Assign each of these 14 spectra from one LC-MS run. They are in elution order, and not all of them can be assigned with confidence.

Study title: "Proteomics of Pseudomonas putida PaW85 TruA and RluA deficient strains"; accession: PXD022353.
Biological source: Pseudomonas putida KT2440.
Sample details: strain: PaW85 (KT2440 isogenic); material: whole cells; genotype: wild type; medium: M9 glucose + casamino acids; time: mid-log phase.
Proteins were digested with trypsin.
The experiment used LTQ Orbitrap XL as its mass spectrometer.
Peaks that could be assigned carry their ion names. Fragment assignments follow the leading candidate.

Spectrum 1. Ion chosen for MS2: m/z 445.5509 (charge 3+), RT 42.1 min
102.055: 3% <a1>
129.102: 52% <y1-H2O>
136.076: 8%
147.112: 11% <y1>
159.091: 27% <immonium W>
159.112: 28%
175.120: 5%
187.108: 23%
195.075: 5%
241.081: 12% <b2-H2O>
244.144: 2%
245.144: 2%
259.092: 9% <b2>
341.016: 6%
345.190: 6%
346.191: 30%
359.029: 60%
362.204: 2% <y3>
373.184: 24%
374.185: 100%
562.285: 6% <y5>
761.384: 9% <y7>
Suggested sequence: EEWKAQAETNK with an M+1 precursor - highly likely
Modifications: none; Calculated mass: 1332.6310 Da; Share of listed intensity explained: 31%; Precursor neutral mass: 1333.631 Da (M+1 peak)

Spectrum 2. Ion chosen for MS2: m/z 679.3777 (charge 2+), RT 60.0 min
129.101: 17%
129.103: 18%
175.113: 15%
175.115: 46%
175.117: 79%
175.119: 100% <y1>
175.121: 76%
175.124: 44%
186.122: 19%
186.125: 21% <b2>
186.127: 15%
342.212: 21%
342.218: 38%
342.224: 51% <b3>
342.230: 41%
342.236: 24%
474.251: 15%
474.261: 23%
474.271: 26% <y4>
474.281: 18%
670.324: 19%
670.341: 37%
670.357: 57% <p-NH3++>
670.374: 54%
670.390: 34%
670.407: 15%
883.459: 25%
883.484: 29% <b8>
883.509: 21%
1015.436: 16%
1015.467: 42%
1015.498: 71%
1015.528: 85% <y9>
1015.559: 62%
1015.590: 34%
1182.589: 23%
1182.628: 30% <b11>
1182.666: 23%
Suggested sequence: GKRPLMAEVAER with an M+1 precursor - about even
Precursor neutral mass: 1356.741 Da (M+1 peak)

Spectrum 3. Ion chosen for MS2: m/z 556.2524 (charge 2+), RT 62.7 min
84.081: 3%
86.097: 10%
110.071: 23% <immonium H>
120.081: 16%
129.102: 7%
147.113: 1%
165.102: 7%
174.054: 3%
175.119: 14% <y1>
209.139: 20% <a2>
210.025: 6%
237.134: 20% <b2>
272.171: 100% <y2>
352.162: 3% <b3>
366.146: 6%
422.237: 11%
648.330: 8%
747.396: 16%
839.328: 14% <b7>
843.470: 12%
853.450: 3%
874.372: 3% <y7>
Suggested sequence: HVDAWDDPR with an M+1 precursor - highly likely or HVEGWDDPR with an M+1 precursor - less likely
More than one peptide fits the precursor and some of the fragments.
Modifications: none; Calculated mass: 1109.4890 Da; Share of listed intensity explained: 65%; Precursor neutral mass: 1110.490 Da (M+1 peak)

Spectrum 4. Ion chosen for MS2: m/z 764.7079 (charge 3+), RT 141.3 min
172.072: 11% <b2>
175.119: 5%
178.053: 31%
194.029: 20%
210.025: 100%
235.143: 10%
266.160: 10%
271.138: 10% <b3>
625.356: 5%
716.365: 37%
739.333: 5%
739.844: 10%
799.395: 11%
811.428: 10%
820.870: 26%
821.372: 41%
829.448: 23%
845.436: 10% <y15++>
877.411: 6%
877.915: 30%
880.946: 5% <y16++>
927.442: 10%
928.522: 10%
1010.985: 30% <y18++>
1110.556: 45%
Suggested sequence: NGVEMATWSGRGEALQITDQK with an M+1 precursor - about even
Precursor neutral mass: 2291.102 Da (M+1 peak)

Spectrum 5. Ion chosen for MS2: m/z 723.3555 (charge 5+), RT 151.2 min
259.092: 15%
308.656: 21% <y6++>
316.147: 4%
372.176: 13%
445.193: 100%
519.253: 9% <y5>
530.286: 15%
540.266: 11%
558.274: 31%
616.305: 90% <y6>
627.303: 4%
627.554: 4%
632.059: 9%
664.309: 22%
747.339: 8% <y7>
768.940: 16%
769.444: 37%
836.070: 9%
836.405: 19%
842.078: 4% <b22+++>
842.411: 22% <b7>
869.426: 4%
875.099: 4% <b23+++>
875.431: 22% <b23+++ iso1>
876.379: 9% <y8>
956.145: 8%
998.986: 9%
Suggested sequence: HYQKVEGLDVPESFVTHRDNATVIEMPGTEGR with an M+1 precursor - about even or HYQKVEGLDVPESFVTHRDN[Deamidated]ATVIEMPGTEGR - less likely
The 1 Da shift has two readings: isotope or deamidation.
Precursor neutral mass: 3611.741 Da (M+1 peak)

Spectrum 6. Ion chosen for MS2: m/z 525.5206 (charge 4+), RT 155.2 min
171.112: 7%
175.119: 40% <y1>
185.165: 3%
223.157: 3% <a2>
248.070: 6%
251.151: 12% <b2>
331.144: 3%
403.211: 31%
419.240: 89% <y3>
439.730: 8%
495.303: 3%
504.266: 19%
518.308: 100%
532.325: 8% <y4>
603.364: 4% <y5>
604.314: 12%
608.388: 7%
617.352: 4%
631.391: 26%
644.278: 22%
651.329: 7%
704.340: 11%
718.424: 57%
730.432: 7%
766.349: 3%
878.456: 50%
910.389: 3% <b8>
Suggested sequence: HLSEDEAQKTLDQALPFR with an M+1 precursor - highly likely
Modifications: none; Calculated mass: 2097.0491 Da; Share of listed intensity explained: 29%; Precursor neutral mass: 2098.053 Da (M+1 peak)

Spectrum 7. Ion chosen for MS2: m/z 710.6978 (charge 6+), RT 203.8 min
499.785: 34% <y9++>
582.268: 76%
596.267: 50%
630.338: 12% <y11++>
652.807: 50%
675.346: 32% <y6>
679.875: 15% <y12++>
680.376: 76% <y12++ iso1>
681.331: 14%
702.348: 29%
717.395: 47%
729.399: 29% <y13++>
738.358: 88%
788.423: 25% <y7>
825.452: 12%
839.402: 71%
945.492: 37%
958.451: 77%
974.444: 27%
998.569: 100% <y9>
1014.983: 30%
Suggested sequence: AIALSVDPVDSHHKWIDDINETQNTVVNFPIIADADRK with an M+2 precursor - less likely or AIALSVDPVDSHHKWIDDINETQN[Deamidated]TVVNFPIIADADRK with an M+1 precursor - less likely or AIALSVDPVDSHHKWIDDIN[Deamidated]ETQNTVVNFPIIADADRK with an M+1 precursor - less likely
The 1 Da shift has two readings: isotope or deamidation.
Precursor neutral mass: 4258.143 Da (M+2 peak)

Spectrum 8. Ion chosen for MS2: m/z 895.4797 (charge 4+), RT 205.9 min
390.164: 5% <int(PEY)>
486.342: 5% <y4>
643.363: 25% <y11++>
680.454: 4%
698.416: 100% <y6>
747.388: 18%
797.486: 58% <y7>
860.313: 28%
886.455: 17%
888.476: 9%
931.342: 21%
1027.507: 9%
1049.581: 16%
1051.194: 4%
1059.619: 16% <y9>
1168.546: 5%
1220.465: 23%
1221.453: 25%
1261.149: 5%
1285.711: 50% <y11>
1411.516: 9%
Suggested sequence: QVIELVQSLNPRPGSQIESSEPEYVVPDVIVR with an M+2 precursor - about even
Precursor neutral mass: 3577.890 Da (M+2 peak)

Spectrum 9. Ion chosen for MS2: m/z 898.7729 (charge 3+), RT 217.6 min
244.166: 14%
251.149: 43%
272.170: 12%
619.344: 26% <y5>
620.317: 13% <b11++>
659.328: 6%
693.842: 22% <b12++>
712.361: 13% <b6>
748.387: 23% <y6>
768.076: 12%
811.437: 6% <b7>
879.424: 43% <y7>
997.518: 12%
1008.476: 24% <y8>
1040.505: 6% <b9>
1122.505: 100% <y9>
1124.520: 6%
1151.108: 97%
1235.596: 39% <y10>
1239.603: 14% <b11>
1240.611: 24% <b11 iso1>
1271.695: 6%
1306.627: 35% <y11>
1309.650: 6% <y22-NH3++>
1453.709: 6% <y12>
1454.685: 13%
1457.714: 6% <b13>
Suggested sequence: GRIEQQVNDAQFALNEMETTLER with an M+2 precursor - almost certain
Modifications: none; Calculated mass: 2691.2922 Da; Share of listed intensity explained: 65%; Precursor neutral mass: 2693.297 Da (M+2 peak)

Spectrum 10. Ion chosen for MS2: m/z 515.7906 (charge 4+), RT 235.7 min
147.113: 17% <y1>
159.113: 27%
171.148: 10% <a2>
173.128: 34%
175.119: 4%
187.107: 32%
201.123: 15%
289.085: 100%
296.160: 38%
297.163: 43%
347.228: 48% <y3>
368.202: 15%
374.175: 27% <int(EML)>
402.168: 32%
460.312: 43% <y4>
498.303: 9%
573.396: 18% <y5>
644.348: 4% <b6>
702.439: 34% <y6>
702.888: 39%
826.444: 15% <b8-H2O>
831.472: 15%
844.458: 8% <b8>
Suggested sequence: VVKGEMLSVADVEEILSIK with an M+1 precursor - highly likely
Modifications: none; Calculated mass: 2058.1282 Da; Share of listed intensity explained: 36%; Precursor neutral mass: 2059.133 Da (M+1 peak)

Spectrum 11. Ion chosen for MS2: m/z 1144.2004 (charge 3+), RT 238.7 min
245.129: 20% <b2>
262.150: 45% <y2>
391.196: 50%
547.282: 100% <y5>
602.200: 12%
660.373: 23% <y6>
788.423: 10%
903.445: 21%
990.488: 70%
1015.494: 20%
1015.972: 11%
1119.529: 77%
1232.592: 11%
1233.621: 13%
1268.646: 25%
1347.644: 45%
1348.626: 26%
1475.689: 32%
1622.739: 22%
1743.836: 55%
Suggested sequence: MLNFLENASDLAEDGSEIDVEM[Oxidation]LQSLLGDSR with an M+3 precursor - about even
Precursor neutral mass: 3429.579 Da (M+3 peak)

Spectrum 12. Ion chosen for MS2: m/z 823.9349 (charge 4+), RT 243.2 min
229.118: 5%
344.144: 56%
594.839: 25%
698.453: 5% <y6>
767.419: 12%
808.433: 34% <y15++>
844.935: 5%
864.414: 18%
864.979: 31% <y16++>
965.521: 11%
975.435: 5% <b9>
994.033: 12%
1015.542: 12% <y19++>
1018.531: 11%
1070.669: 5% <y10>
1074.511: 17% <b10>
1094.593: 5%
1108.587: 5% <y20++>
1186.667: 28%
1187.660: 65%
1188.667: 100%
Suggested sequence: LAGYAEQNQVWTSLIGMGYHGTITPTVILR with an M+3 precursor - about even
Precursor neutral mass: 3291.710 Da (M+3 peak)

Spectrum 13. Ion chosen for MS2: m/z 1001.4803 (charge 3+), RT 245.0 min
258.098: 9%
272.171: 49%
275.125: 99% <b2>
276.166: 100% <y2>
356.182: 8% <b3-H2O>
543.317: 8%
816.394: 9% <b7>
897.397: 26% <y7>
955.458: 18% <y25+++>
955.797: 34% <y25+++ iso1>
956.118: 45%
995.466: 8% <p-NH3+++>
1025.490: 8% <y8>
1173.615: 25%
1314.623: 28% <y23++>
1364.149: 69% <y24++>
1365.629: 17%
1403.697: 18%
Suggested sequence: HHVDEVVTVSTDEIC[Carbamidomethyl]AAIKDIYDDTR with an M+1 precursor - about even
Precursor neutral mass: 3001.419 Da (M+1 peak)

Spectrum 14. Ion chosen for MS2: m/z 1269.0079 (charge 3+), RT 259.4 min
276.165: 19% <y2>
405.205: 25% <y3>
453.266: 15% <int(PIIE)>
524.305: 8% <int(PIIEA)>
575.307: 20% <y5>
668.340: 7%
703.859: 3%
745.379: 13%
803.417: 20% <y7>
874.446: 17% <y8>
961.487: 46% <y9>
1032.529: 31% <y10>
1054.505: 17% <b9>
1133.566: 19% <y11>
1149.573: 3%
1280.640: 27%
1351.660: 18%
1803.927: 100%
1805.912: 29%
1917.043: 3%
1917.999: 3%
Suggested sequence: IIYTFTDEAPALATYSLLPIIEAYTASADIAVETR with an M+2 precursor - highly likely
Modifications: none; Calculated mass: 3801.9604 Da; Share of listed intensity explained: 54%; Precursor neutral mass: 3804.002 Da (M+2 peak)